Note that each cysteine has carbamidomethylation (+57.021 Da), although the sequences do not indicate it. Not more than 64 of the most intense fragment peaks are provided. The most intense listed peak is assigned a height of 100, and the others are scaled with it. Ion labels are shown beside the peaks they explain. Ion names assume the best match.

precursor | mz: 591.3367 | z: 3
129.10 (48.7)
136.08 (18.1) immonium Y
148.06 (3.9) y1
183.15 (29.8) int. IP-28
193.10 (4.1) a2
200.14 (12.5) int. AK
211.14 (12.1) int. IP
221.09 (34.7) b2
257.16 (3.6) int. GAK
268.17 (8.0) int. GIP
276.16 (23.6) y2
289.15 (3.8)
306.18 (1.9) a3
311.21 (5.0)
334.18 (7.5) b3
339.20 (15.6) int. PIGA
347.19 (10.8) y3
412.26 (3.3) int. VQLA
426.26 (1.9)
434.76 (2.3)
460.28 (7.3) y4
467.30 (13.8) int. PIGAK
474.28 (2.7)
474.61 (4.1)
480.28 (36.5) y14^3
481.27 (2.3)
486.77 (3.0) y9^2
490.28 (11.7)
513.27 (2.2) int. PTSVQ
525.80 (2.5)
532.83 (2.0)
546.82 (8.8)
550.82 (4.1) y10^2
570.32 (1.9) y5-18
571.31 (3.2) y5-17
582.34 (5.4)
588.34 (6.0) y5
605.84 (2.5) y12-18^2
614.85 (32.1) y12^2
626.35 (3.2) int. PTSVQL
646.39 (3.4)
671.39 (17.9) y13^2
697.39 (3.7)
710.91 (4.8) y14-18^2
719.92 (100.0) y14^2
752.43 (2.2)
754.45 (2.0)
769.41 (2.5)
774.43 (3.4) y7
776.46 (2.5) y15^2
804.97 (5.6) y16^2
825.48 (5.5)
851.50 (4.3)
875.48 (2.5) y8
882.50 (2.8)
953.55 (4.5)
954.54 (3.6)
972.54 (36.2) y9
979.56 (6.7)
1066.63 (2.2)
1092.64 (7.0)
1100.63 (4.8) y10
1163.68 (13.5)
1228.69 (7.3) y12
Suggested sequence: YGIPIGAKPTSVQLAKE (99%)
Chemical formula: C81H134N20O24
Calculated mass: 1770.9880 Da
Precursor mass error: +0.2 ppm
Observed mass: 1770.988 Da
Order not shown by the fragments: G6-A7, S11-V12

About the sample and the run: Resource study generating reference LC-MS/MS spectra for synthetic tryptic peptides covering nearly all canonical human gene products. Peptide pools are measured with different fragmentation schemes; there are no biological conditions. Sample details: run type: standard. Dissociation method: HCD. The sample consists of synthetic peptides.